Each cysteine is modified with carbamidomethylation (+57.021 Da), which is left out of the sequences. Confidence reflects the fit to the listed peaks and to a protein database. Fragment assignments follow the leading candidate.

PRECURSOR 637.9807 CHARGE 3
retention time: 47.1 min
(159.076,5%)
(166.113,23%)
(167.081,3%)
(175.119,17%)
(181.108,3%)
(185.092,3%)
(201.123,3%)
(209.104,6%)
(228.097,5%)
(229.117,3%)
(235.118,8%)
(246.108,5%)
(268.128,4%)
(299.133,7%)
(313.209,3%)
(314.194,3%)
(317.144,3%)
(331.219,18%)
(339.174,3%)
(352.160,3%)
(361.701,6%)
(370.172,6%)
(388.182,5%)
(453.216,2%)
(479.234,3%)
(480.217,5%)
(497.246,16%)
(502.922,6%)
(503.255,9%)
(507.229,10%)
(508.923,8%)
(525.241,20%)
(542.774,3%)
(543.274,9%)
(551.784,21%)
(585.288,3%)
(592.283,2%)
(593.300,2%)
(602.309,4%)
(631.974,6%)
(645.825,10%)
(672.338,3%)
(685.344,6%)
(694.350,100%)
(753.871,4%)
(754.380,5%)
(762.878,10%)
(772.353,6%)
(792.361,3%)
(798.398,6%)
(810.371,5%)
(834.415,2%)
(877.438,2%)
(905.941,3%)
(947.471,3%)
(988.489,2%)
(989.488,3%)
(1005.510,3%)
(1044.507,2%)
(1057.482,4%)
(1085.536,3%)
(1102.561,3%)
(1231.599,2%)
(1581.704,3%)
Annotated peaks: {"y1": 175.119, "y2": 331.219, "y2²⁺": 166.113, "y5²⁺": 361.701, "y8": 1005.510, "y8²⁺": 503.255, "y9": 1102.561, "y9²⁺": 551.784, "y10²⁺": 602.309, "y11²⁺": 645.825, "y12²⁺": 694.350, "y13²⁺": 762.878, "y14²⁺": 798.398, "y16²⁺": 877.438, "y16³⁺": 585.288, "y17²⁺": 905.941, "b2": 159.076, "b3": 246.108, "b4": 317.144, "b5": 388.182, "b6": 525.241, "b9": 810.371, "b16": 1581.704, "y2-H2O": 313.209, "y2-NH3": 314.194, "y4-NH3": 592.283, "y6-NH3": 834.415, "y8-NH3": 988.489, "y9-NH3": 1085.536, "y9-H2O²⁺": 542.774, "y9-NH3²⁺": 543.274, "y10-H2O²⁺": 593.300, "y12-H2O²⁺": 685.344, "y13-H2O²⁺": 753.871, "b3-H2O": 228.097, "b4-H2O": 299.133, "b5-H2O": 370.172, "b6-H2O": 507.229, "b9-H2O": 792.361, "a6": 497.246, "p-H2O³⁺": 631.974, "PS-H2O internal": 167.081, "AH-CO internal": 181.108, "PS internal": 185.092, "AH internal": 209.104, "HP internal": 235.118, "y8-NH3 M+1": 989.488}
Interpretation: TGSAAHPSTPPGEIYDRR
ID confidence: secure, 99%
Alternatives: nothing close
Modifications: none; Molecular formula: C81H126N26O28; Theoretical neutral mass: 1910.9235 Da; Error: -1.7 ppm; Bonds covered: 13 of 17; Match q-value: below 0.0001; Organism: Ruegeria pomeroyi

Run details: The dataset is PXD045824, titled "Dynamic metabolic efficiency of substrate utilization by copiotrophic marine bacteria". Species listed for the study: Alteromonas macleodii and Ruegeria pomeroyi DSS-3. Sample details: strain: DSS-3; material: cells; medium: acetate. Protein digestion was performed with trypsin. The instrument in this experiment was Orbitrap Fusion.